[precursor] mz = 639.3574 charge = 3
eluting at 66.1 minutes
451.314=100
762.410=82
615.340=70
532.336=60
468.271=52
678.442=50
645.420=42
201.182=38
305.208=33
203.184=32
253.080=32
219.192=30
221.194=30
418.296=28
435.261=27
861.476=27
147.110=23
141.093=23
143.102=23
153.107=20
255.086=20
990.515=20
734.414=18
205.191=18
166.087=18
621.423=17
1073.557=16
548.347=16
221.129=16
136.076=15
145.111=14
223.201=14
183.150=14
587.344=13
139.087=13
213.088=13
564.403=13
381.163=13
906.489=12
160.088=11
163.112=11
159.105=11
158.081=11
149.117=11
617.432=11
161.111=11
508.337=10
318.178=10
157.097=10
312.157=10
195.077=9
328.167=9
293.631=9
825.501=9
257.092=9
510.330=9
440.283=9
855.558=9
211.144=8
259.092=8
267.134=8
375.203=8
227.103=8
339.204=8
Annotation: [(451.314, "y1+"), (762.410, "b3+"), (615.340, "b2+"), (468.271, "b1+"), (678.442, "y4+"), (305.208, "cleaved tag"), (861.476, "b4+"), (990.515, "b5+"), (734.414, "a3+"), (621.423, "y3+"), (1073.557, "b6-H2O+"), (136.076, "imm Y"), (587.344, "a2+"), (564.403, "y2+"), (825.501, "y5+"), (440.283, "a1+"), (375.203, "internal FGGL")]
Putative peptide: (itraq8)-YFFVETFGGLK(itraq8), 0.99
Mods: an iTRAQ 8-plex tag on the N-terminus and an iTRAQ 8-plex tag on K11; Elemental formula: C80[13C]14H138N18[15N]2O22; Calculated mass: 1915.0705 Da; Mass error: -10.5 ppm; Explained intensity: 41%; Bond coverage: 10 of 10; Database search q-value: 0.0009; Observed mass: 1915.050 Da; Order not shown by the fragments: none

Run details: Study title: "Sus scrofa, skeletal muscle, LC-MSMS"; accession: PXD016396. Sample from Sus scrofa domesticus. The sample: run type: fraction series; strain: Duroc x Landrace x Large White crossbred; material: longissimus dorsi skeletal muscle; multiplexed diets: control (1.31% lysine), lysine deficiency (0.83% lysine), lysine rescue, pooled reference; fraction: 10. Proteins were digested with trypsin. Mass spectrometer: Orbitrap Fusion. Fragmentation method: HCD.